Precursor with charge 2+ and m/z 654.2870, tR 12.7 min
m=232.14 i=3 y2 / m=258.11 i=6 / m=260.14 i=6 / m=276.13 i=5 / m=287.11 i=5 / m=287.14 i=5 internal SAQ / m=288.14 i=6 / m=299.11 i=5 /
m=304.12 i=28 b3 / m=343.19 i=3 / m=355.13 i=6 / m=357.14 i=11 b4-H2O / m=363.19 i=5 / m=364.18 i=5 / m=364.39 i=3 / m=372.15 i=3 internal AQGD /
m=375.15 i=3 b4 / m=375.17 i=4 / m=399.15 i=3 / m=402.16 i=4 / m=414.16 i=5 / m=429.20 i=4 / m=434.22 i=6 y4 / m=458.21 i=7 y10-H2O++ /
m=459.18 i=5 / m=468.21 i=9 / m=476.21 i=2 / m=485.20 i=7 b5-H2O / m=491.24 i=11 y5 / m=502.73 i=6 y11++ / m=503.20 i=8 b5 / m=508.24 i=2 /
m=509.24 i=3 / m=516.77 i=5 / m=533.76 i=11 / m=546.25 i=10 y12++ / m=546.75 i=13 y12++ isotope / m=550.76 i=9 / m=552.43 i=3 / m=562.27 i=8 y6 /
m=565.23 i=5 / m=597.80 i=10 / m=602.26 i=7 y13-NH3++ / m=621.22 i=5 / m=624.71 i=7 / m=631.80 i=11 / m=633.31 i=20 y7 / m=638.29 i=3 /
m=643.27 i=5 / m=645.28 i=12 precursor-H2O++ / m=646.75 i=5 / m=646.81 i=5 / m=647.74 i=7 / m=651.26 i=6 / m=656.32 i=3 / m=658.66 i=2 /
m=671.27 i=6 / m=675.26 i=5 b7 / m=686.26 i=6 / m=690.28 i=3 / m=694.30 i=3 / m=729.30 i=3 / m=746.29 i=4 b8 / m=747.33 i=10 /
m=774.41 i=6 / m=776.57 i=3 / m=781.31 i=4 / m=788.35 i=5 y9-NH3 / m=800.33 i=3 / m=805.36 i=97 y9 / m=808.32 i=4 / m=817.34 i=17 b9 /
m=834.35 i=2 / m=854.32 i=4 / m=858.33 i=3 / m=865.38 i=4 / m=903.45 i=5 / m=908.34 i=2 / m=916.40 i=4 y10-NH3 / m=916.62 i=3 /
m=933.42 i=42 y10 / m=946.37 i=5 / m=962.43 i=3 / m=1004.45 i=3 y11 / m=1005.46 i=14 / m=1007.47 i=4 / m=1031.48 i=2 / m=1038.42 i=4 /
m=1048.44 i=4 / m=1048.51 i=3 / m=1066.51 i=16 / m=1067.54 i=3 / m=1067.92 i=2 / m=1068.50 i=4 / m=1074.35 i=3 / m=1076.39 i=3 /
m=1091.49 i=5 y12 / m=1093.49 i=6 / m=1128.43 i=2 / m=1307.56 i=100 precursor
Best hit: SESAQGDAAGAMGR (0.99)
Elemental formula: C49H82N18O22S | Precursor mass error: +1.7 ppm | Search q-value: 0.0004 | Organism: Arabidopsis thaliana | Observed mass: 1306.559 Da

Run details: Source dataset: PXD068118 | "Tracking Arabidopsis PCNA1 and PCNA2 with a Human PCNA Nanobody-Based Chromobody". Organism(s): Arabidopsis thaliana. Digestion of the proteins employed trypsin. These spectra were measured on timsTOF Pro 2.